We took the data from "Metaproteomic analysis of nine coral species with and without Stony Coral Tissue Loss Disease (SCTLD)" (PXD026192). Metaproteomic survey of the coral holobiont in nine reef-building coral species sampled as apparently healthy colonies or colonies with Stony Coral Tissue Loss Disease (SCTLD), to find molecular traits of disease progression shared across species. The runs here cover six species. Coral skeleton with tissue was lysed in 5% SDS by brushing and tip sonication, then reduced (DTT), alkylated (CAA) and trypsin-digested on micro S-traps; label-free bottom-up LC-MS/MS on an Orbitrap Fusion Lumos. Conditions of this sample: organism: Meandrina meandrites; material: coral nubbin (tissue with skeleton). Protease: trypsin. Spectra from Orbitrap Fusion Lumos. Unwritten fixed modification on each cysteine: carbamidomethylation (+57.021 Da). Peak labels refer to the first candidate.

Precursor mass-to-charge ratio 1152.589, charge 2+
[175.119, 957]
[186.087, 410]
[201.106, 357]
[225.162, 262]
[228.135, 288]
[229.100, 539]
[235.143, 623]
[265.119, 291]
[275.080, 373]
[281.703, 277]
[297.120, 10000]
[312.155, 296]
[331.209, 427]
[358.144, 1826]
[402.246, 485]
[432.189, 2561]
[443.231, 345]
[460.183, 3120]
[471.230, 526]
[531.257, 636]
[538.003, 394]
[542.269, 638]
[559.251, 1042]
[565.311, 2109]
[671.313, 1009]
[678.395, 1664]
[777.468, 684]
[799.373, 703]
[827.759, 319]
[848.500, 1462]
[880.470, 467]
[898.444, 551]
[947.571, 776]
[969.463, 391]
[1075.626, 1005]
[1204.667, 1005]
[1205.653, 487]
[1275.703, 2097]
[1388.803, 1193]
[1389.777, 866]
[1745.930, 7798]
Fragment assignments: 175.119: y1; 331.209: y3; 402.246: y4; 565.311: y5; 678.395: y6; 777.468: y7; 848.500: y8; 947.571: y9; 1075.626: y10; 1204.667: y11; 1275.703: y12; 1388.803: y13; 1745.930: y16; 297.120: b3; 460.183: b4; 559.251: b5; 432.189: a4; 531.257: a5; 186.087: int GQ; 201.106: int PM-CO; 228.135: int QV; 229.100: int PM; 358.144: int PME; 471.230: int PMEI
Candidate peptides:
* [-17.0265]-QGQYVPMEIAEQVAVIYAGVR [0.99]
Mods: cyclisation to pyroglutamate on the N-terminus; Formula: C104H162N26O31S; Theoretical neutral mass: 2303.1620 Da; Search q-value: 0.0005; Neutral mass: 2303.163 Da; Residues the ladder does not order: Q1-Q3, P6-E8, G19-V20